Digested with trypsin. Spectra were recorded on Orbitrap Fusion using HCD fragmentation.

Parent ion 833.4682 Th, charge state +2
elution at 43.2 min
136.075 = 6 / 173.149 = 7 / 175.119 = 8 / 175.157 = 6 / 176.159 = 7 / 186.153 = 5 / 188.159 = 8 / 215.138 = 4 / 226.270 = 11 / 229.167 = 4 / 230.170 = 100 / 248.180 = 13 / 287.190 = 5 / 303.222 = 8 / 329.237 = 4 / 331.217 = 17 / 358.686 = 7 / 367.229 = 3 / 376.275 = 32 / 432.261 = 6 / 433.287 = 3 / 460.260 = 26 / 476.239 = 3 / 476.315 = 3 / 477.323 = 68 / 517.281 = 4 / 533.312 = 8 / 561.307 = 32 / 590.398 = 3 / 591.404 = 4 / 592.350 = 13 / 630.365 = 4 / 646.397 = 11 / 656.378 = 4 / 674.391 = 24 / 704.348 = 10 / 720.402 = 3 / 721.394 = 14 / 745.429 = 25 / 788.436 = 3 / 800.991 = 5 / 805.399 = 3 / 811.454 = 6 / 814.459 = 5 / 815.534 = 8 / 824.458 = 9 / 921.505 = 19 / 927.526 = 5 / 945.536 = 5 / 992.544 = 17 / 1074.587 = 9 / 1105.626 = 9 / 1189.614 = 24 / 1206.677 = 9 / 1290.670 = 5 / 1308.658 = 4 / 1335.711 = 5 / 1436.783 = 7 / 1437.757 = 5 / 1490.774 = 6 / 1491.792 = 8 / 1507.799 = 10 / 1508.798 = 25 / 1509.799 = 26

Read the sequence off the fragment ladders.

Precursor (2+) at m/z 833.4682: neutral mass 1664.922 Da.

y series, reading in from the C-terminus, initial value water plus a proton (19.018):
y1 376.275: +357.257 = K(+229.16)
y2 477.323: +101.048 = T
y3 592.350: +115.027 = D
y4 721.394: +129.044 = E
y6 921.505: +200.111 = maybe L/I + S, or T + V; order not shown
y7 992.544: +71.039 = A
y8 1105.626: +113.082 = L/I
y9 1206.677: +101.051 = T
y10 1335.711: +129.034 = E
Subtract the last y ion from the whole peptide (MH+): 330.22 = T with the terminal +229.16

Starting from a proton (1.007), the b series reads from the N-terminus:
b1 331.217: +330.210 = T with the terminal +229.16
b2 460.260: +129.043 = E
b3 561.307: +101.047 = T
b4 674.391: +113.084 = L/I
b5 745.429: +71.038 = A
b7 945.536: +200.107 = maybe L/I + S, or T + V; order not shown
b8 1074.587: +129.051 = E
b9 1189.614: +115.027 = D
b10 1290.670: +101.056 = T
Remainder from the last b ion to MH+ minus water: 357.25 = K(+229.16)

Together the steps give [TMT6plex]-TETLA<200.107>EDTK[TMT6plex], with each open stretch written as its mass. L is written for L/I.

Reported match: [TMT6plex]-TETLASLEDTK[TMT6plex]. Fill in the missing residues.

200.107 Da is SL, whose residues add up to 200.116.
The whole peptide comes to 1664.924 Da, against 1664.922 measured.

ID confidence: confident, 99%
Fragment assignments:
- 230.170: whole tag
- 477.323: y2
- 561.307: b3
- 376.275: y1
- 460.260: b2
- 745.429: b5
- 1189.614: b9
- 674.391: b4
- 921.505: y6
- 992.544: y7
- 331.217: b1
- 721.394: y4
- 592.350: y3
- 646.397: a4
- 1206.677: y9
- 1074.587: b8
- 1105.626: y8
- 824.458: precursor-H2O 2+
- 533.312: a3
- 303.222: a1
- 432.261: a2
- 1335.711: y10
- 945.536: b7
- 927.526: b7-H2O
- 1290.670: b10
- 656.378: b4-H2O
- 215.138: int(TL)